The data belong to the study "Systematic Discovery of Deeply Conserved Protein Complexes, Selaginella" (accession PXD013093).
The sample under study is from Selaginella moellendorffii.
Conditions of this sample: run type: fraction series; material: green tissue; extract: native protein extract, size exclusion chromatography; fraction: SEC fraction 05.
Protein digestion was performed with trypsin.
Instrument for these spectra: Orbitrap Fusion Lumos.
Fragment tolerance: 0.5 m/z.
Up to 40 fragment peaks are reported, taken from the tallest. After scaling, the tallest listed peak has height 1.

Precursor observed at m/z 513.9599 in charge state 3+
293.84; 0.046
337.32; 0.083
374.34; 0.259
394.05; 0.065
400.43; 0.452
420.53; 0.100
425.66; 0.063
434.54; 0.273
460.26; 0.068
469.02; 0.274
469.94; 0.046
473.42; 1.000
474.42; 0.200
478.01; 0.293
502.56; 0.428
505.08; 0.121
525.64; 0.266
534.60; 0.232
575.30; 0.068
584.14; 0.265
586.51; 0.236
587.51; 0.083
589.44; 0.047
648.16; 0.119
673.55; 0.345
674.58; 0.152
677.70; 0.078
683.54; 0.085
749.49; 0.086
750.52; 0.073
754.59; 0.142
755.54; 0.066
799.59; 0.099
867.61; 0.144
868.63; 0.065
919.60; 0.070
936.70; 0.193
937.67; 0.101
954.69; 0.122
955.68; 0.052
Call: WGDKPVALSIVQAR (very high)
Formula: C70H114N20O19
Error: +0.6 ppm
Explained intensity: 72%
Bonds covered: 7 of 13
Measured neutral mass: 1538.858 Da
Order taken from the database: G2-A7, A13-R14
Fragment ions: {"y5(2+)": 293.84, "y6(2+)": 337.32, "y3": 374.34, "y7(2+)": 394.05, "y8-18(2+)": 420.53, "b8(2+)": 434.54, "b9-18(2+)": 469.02, "y4": 473.42, "y4 M+1": 474.42, "b9(2+)": 478.01, "b10-18(2+)": 525.64, "b10(2+)": 534.60, "b11(2+)": 584.14, "y5": 586.51, "y5 M+1": 587.51, "b12(2+)": 648.16, "y6": 673.55, "y6 M+1": 674.58, "y13(2+)": 677.70, "b6 or b13(2+)": 683.54, "b7": 754.59, "b7 M+1": 755.54, "b8": 867.61, "b8 M+1": 868.63, "b9": 954.69, "b9 M+1": 955.68}